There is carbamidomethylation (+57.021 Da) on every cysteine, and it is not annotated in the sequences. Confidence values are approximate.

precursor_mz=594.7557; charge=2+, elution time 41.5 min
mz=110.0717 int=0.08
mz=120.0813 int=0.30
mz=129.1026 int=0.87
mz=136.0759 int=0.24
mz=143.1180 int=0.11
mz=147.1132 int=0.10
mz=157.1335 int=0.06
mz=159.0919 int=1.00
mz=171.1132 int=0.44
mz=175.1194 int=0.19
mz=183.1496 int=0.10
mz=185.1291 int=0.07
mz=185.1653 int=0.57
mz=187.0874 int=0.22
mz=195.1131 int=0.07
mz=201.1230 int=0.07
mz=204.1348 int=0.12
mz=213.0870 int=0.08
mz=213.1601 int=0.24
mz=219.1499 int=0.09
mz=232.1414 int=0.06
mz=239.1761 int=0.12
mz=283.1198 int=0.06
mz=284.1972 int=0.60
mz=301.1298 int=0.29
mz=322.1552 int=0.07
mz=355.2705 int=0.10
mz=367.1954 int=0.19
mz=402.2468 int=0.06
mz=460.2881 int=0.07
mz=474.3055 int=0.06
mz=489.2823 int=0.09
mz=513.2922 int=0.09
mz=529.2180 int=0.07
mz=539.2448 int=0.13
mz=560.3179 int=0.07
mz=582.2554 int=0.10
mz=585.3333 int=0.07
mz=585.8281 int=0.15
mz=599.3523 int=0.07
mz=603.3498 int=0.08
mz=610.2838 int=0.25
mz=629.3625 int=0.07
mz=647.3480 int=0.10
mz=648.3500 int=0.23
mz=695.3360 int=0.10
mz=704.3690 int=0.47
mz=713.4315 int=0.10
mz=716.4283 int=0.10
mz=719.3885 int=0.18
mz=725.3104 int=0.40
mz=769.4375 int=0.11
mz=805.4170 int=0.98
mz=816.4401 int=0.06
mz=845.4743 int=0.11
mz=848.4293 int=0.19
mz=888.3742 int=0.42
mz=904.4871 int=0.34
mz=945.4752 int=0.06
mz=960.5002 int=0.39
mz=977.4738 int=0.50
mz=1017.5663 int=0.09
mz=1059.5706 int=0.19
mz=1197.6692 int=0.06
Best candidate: GGWYDAGDYGK
Estimated probability: 0.99
PTMs: none; Elemental formula: C54H69N13O18; Monoisotopic mass: 1187.4884 Da; Error: +7.1 ppm; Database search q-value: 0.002; From protein: Glycoside hydrolase family 9 protein (KB449_19600, A0ABT6TK39); Neutral mass: 1187.497 Da; Peptide ends: one end was not made by the enzyme; Residues whose order the peaks leave open: G1-W3, G7-D8
Ions assigned: immonium W = 159.0919; y1-H2O = 129.1026; y8 = 888.3742; y7 = 725.3104; b3 = 301.1298; y6 = 610.2838; immonium Y = 136.0759; y3 = 367.1954; y5 = 539.2448; y2 = 204.1348; y1 = 147.1132; y9-NH3^2+ = 529.2180; b3-H2O = 283.1198

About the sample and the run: This one is from Cohnella sp. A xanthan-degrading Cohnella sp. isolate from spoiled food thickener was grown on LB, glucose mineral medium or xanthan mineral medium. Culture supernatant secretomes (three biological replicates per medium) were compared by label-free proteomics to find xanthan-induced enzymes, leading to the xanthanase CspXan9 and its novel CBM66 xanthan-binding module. Experimental condition: strain: 56 VKM B-36720; genome: JAZDQE000000000; material: culture supernatant (secretome); extract: in-gel tryptic digest. Proteolysis: trypsin. Mass spectrometer: Q Exactive HF. Fragmentation method: HCD.